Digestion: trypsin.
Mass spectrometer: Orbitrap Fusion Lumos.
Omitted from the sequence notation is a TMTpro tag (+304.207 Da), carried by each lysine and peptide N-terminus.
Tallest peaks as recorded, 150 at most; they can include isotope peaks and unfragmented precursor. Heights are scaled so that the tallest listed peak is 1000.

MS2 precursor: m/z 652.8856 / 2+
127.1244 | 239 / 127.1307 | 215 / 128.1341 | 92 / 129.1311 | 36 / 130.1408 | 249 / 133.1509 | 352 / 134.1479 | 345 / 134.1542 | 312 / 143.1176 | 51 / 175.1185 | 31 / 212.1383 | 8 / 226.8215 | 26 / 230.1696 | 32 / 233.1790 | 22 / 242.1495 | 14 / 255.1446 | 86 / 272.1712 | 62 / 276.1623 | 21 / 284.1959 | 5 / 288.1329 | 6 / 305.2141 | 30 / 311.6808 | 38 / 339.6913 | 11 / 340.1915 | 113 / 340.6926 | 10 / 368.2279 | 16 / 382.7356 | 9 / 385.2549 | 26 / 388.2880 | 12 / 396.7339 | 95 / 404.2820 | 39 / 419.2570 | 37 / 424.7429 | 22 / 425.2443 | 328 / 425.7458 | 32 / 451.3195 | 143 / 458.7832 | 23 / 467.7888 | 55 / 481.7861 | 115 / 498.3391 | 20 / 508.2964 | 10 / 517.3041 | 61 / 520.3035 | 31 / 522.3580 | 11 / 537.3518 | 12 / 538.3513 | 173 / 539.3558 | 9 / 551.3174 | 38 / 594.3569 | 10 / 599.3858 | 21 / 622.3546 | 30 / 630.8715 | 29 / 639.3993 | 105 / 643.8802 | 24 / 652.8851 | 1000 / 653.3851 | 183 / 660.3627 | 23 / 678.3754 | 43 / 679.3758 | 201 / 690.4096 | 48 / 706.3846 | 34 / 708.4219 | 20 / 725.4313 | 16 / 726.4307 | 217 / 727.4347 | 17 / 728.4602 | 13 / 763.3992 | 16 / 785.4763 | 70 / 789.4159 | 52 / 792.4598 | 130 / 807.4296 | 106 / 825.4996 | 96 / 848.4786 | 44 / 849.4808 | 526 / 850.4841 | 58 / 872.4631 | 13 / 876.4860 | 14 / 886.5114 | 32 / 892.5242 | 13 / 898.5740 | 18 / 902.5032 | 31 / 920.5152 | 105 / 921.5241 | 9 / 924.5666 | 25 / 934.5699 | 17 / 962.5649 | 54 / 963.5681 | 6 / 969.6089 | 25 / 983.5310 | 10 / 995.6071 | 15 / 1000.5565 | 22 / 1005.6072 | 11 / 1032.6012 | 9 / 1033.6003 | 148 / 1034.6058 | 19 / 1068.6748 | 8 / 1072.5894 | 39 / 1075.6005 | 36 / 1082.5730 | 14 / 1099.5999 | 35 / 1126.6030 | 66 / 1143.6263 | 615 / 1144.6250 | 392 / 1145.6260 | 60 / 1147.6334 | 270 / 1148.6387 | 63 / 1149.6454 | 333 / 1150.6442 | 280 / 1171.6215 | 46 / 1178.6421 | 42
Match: NTWTLLPR, 0.99
Modified residues: only the fixed ones
Chemical formula: C54[13C]7H98N14[15N]2O15
Precursor mass error: -0.5 ppm
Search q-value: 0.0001
Identified fragments: reporter ion at 127.12, reporter ion at 127.13, reporter ion at 128.13, reporter ion at 129.13, reporter ion at 130.14, reporter ion at 133.15, reporter ion at 134.15, reporter ion at 134.15, y1 at 175.12, y2-NH3 at 255.14, y2 at 272.17, whole tag at 305.21, y3-NH3 at 368.23, y3 at 385.25, b1 at 419.26, y4 at 498.34, b2 at 520.30, y5 at 599.39, parent-H2O(2+) at 643.88, parent(2+) at 652.89, parent(2+) 13C at 653.39, b3 at 706.38, b4-H2O at 789.42, b4 at 807.43, y7 at 886.51, a5 at 892.52, b5-H2O at 902.50, b5 at 920.52, b5 13C at 921.52, a6 at 1005.61, b6 at 1033.60, b6 13C at 1034.61
Probable co-eluting peptide: VM(ox)AGLGIAVVSTSK (3+, m/z 653.06): y1 at 451.32, y2 at 538.35, b2 at 551.32, b3 at 622.35, y3 at 639.40, b4 at 679.38, y4 at 726.43, b5 at 792.46, y5 at 825.50, b6 at 849.48, y6 at 924.57, b7 at 962.56, y7 at 995.61